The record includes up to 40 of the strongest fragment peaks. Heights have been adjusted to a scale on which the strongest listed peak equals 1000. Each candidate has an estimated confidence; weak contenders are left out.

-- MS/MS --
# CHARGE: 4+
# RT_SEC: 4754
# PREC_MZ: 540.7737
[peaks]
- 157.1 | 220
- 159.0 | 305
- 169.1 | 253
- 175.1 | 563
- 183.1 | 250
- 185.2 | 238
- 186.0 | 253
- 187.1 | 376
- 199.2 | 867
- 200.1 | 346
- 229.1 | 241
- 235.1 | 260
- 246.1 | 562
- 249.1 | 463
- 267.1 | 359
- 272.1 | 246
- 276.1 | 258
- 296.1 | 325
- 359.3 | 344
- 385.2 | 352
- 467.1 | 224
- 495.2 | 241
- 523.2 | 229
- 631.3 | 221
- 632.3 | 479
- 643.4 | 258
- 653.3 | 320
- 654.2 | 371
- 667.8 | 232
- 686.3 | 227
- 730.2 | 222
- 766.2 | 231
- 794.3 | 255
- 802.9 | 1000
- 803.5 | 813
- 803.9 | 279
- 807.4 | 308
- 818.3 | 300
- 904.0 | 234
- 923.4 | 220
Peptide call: IIKFEGC(cam)YHGHADC(cam)LLVK
Confidence in the match: 90%
Modified residues: carbamidomethylation on C7 and carbamidomethylation on C14
Elemental formula: C97H150N26O26S2
Theoretical neutral mass: 2159.0656 Da
Mass error: +0.0 ppm
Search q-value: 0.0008
Protein match: Glutamate-1-semialdehyde 2,1-aminomutase (hemL, Q8X4V5)
Position in protein: 135-152
Species: Escherichia coli
Neutral mass: 2159.066 Da
Assignments:
- y2, 246.1
- y3, 359.3
- y5, 632.3
- y7, 818.3
- b5, 631.3
- y2-NH3, 229.1
- a2, 199.2

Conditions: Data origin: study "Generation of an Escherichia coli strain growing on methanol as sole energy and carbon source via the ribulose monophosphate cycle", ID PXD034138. Sample source (organism): Escherichia coli. Recorded for this sample: material: cells. Proteins were proteolysed with trypsin. MS/MS acquired on Orbitrap Fusion Lumos. Fragment m/z values are accurate only to about 0.5.